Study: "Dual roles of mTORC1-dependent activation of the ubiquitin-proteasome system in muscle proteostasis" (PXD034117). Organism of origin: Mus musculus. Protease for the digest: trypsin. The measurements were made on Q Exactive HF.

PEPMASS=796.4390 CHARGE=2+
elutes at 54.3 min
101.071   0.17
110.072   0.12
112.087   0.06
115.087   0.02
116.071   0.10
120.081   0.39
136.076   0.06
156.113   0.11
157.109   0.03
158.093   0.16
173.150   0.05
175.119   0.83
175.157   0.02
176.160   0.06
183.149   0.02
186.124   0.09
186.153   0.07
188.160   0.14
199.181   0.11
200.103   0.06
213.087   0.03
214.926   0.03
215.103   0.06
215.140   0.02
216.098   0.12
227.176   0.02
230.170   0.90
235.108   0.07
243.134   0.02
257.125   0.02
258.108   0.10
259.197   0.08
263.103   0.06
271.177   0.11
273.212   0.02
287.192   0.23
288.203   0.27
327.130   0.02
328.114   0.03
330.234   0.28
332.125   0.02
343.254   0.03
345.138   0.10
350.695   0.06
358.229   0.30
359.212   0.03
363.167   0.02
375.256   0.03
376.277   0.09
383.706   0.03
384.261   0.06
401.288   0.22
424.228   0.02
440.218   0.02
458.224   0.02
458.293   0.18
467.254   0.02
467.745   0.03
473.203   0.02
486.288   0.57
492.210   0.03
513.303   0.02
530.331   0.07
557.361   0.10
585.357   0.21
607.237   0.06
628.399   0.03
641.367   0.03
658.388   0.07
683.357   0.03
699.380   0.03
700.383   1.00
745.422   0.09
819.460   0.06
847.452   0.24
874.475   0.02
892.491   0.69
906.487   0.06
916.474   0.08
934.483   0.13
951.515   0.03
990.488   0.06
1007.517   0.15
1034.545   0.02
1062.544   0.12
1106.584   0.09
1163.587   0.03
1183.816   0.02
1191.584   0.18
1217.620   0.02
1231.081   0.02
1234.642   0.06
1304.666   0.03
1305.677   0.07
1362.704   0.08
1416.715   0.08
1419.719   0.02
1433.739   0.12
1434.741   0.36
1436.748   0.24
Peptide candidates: {"(+229.16)-GAQVDFSQELIR": "almost certain"}
Mods: a TMT 6/10/11-plex tag on the N-terminus; Measured neutral mass: 1590.863 Da
Peak assignments:
ion	m/z
y1	175.12
y2	288.20
y3	401.29
y4	530.33
y5	658.39
y6	745.42
y7	892.49
y8	1007.52
y9	1106.58
y10	1234.64
y11	1305.68
b1	287.19
b2	358.23
b3	486.29
b4	585.36
b5	700.38
b6	847.45
b7	934.48
b8	1062.54
b9	1191.58
b10	1304.67
y1-H2O	157.11
y1-NH3	158.09
y2-NH3	271.18
y3-NH3	384.26
y4-NH3	513.30
y5-NH3	641.37
y7-H2O	874.48
y8-NH3	990.49
y10-NH3	1217.62
b5-NH3	683.36
b7-H2O	916.47
a1	259.20
a2	330.23
a3	458.29
a4	557.36
a6	819.46
a7	906.49
a8	1034.55
a9	1163.59
LI-CO internal	199.18
AQ internal	200.10
VD internal	215.10
EL-CO internal	215.14
SQ internal	216.10
LI internal	227.18
FS internal	235.11
EL internal	243.13
QE internal	258.11
DF internal	263.10
SQE-H2O internal	327.13
SQE internal	345.14
FSQ internal	363.17
SQEL internal	458.22
FSQE internal	492.21
imm Q	101.07
imm R-NH3	112.09
imm F	120.08
tag ion	230.17